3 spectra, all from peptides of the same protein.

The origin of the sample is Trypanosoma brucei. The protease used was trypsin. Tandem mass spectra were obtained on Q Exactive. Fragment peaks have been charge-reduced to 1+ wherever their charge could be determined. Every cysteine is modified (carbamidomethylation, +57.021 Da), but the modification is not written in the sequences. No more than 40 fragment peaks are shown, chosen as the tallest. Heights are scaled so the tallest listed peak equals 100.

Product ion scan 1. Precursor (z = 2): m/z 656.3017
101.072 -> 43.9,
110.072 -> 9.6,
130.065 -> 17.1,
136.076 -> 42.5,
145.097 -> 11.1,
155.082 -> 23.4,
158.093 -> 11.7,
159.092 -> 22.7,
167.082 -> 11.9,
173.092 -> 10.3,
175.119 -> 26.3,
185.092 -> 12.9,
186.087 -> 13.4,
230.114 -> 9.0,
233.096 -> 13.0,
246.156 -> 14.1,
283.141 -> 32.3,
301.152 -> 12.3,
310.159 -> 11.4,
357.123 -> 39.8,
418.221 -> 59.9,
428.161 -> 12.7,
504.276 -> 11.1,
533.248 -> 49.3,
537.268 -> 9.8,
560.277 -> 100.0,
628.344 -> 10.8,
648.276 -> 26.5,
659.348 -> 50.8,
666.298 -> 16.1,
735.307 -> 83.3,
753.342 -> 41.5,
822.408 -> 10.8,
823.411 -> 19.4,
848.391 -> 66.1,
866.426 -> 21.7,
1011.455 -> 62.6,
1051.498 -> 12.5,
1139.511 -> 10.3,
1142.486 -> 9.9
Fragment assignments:
| m/z | ion |
|---|---|
| 537.268 | y4 |
| 666.298 | y5 +E |
| 753.342 | y6 +S |
| 866.426 | y7 +L |
| 1051.498 | y9 +NA |
| 357.123 | b3-H2O |
| 428.161 | b4-H2O |
| 233.096 | a2 |
| 101.072 | immonium Q |
Matches:
- EMNALSEDFQK: very likely

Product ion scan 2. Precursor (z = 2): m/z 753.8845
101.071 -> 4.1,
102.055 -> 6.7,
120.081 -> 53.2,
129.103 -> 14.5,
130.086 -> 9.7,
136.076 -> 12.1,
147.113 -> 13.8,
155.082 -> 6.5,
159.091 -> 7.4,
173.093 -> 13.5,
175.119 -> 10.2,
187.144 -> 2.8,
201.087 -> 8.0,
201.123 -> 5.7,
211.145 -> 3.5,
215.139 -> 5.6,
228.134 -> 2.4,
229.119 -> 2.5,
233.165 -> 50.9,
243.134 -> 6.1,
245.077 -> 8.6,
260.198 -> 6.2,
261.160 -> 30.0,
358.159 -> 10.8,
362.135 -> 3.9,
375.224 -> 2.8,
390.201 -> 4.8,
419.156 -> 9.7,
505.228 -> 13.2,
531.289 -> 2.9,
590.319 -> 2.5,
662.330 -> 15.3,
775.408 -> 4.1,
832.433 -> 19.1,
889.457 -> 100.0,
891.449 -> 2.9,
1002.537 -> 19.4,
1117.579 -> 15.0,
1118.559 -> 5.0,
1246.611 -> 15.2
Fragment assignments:
| m/z | ion |
|---|---|
| 175.119 | y1 +R |
| 531.289 | y4 +ENI |
| 662.330 | y5 +M |
| 775.408 | y6 +I |
| 832.433 | y7 +G |
| 889.457 | y8 +G |
| 1002.537 | y9 +I |
| 1117.579 | y10 +D |
| 1246.611 | y11 +E |
| 261.160 | b2 +FL |
| 390.201 | b3 +E |
| 505.228 | b4 +D |
| 233.165 | a2 |
| 201.123 | int. DI-CO |
| 215.139 | int. LE-CO |
| 228.134 | int. NI |
| 229.119 | int. DI |
| 243.134 | int. LE |
| 245.077 | int. ED |
| 358.159 | int. LED |
| 102.055 | immonium E |
| 120.081 | immonium F |
Matches:
- FLEDIGGIMENIR: near certain

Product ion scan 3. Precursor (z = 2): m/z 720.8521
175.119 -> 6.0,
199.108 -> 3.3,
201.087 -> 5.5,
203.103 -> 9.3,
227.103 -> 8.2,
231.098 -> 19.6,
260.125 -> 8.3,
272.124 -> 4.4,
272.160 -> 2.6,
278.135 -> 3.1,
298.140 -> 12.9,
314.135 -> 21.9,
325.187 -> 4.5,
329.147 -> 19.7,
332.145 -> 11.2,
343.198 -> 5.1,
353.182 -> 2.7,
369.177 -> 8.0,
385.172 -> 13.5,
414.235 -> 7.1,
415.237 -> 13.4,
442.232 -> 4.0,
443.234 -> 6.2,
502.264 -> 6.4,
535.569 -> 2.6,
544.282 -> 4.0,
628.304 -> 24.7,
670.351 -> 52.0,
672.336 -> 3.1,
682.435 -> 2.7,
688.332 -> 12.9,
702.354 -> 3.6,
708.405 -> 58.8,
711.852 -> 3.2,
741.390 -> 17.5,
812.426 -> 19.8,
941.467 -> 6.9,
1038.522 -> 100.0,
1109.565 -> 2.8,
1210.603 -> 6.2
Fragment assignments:
| m/z | ion |
|---|---|
| 175.119 | y1 +R |
| 502.264 | y4 +PTE |
| 670.351 | y6 +PA |
| 741.390 | y7 +A |
| 812.426 | y8 +A |
| 941.467 | y9 +E |
| 1038.522 | y10 +P |
| 1109.565 | y11 +A |
| 1210.603 | y12 +T |
| 231.098 | b2 +TE |
| 332.145 | b3 +T |
| 314.135 | b3-H2O |
| 385.172 | b4-H2O |
| 203.103 | a2 |
| 711.852 | precursor-H2O 2+ |
| 199.108 | int. PT |
| 201.087 | int. EA |
| 227.103 | int. PE |
| 272.124 | int. EAA |
| 298.140 | int. APE |
| 369.177 | int. APEA |
Matches:
- TETAPEAAPAPTER: near certain

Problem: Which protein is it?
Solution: Nuclear segregation protein (Tb10.61.2670, Q388I7).

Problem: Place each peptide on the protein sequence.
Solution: TETAPEAAPAPTER (4-17), EMNALSEDFQK (248-258), FLEDIGGIMENIR (415-427).

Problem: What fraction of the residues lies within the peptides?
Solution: The covered part amounts to 38 of 479 residues (8%).